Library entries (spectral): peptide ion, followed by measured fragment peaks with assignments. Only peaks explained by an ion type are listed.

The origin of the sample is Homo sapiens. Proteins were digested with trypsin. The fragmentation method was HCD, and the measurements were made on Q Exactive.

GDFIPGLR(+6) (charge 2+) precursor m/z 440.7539
120.081;92 "Imm-F"
155.082;5 "internal-PG"
173.056;5 "b2"
181.139;13 "y1"
224.653;6 "y4++"
233.165;9 "internal-FI-CO"
261.163;3 "internal-FI"
292.130;3 "a3"
320.125;18 "b3"
351.247;3 "y3"
431.272;8 "y4-NH3"
448.299;100 "y4"
561.378;8 "y5"
708.451;5 "y6"
Est. probability: 0.99

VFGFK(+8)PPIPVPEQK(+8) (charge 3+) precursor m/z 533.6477
101.071;7 "Imm-Q"
120.081;100 "Imm-F"
137.117;62 "y1-H2O"
155.127;9 "y1"
169.134;40 "internal-PV-CO"
183.149;15 "internal-PI-CO"
197.129;18 "internal-PV"
211.145;6 "internal-PI"
219.149;49 "a2"
227.103;8 "internal-PE"
247.145;19 "b2"
265.175;7 "y2-H2O"
266.159;15 "y2-NH3"
283.184;12 "y2"
304.165;5 "b3"
308.195;6 "internal-PPI"
331.221;6 "internal-K(+8)PP"
355.161;11 "internal-PEQ"
391.228;9 "b7++"
438.259;7 "internal-GFK(+8)P"
444.305;6 "internal-K(+8)PPI"
491.270;5 "y4-H2O"
506.798;10 "y9++"
509.282;79 "y4"
608.348;6 "y5"
684.390;9 "b6"
705.401;35 "y6"
894.533;6 "b8"
1012.598;19 "y9"
Est. probability: 0.99

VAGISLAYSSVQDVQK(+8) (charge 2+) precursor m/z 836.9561
101.072;21 "Imm-Q"
136.077;29 "Imm-Y"
143.118;64 "a2"
171.113;66 "b2"
228.135;100 "b3"
382.252;29 "y3"
410.241;38 "b5-H2O"
497.281;35 "y4"
898.460;70 "y8"
1061.523;69 "y9"
1132.550;86 "y10"
1245.638;35 "y11"
Est. probability: 0.99

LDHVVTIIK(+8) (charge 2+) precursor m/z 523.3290
110.072;33 "Imm-H"
137.117;100 "y1-H2O"
155.127;69 "y1"
201.125;7 "a2"
268.212;21 "y2"
300.192;4 "internal-VVT"
348.170;8 "b3-H2O"
352.162;6 "internal-DHV"
366.178;29 "b3"
381.294;5 "y3"
409.274;38 "y7++"
437.251;10 "a4"
457.780;5 "y8-H2O++"
465.246;12 "b4"
466.788;17 "y8++"
482.345;8 "y4"
514.322;8 "prec-H2O++"
564.313;9 "b5"
581.413;21 "y5"
647.353;24 "b6-H2O"
665.363;17 "b6"
760.436;19 "b7-H2O"
778.449;9 "b7"
817.540;5 "y7"
Est. probability: 0.99